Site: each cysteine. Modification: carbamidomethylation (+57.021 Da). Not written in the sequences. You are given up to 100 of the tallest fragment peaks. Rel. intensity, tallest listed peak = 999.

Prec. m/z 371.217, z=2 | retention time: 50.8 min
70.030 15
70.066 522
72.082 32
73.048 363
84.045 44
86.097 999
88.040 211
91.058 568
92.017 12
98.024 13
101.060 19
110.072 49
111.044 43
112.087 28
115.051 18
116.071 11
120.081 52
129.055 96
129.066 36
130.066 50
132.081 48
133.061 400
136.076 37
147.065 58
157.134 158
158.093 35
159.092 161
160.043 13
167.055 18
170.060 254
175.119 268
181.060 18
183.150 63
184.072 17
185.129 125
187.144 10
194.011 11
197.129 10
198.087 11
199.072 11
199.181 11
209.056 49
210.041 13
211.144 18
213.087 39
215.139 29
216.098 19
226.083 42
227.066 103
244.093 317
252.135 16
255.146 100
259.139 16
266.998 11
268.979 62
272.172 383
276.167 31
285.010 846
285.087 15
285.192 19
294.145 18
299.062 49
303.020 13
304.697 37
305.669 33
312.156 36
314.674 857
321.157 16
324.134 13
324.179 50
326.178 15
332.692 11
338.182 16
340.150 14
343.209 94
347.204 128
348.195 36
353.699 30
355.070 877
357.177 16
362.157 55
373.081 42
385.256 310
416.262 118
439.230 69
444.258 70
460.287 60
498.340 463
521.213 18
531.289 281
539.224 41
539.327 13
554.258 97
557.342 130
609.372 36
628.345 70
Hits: {"GADLIPR": 0.45, "GADLLPR": 0.45}
These differ only by I and L, which have the same mass.
Observed mass: 740.419 Da
Peak annotations, taking the likeliest candidate: 70.066 -> imm P, 86.097 -> imm L/I, 88.040 -> imm D, 112.087 -> imm R-NH3, 129.066 -> b2, 158.093 -> y1-NH3, 175.119 -> y1, 216.098 -> a3, 226.083 -> b3-H2O, 244.093 -> b3, 255.146 -> y2-NH3, 272.172 -> y2, 357.177 -> b4, 385.256 -> y3, 498.340 -> y4

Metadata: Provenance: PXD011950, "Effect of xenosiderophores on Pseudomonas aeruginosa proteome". Biological source: Pseudomonas aeruginosa PAO1. The digesting enzyme was trypsin. Which instrument? Q Exactive.